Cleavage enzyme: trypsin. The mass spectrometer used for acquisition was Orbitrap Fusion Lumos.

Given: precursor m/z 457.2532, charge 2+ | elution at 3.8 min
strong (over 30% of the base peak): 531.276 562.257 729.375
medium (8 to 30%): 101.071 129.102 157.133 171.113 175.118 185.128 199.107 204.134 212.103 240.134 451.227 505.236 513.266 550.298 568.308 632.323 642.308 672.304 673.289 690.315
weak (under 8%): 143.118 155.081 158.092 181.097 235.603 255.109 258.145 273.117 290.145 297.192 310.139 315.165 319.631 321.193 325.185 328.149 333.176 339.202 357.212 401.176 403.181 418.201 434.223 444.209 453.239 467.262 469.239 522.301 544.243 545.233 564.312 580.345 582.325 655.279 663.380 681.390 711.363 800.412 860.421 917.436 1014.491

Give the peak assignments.
129.102	y1-H2O
157.133	a2
185.128	b2
204.134	y2
310.139	int PTE-H2O
315.165	y3-H2O
328.149	int PTE
333.176	y3
434.223	y4
513.266	y5-H2O
531.276	y5
632.323	y6
711.363	y7-H2O
729.375	y7
800.412	y8

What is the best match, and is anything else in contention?
LAPTPTEGK (99%)

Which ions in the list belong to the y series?
y2, y3, y4, y5, y6, y7 and y8.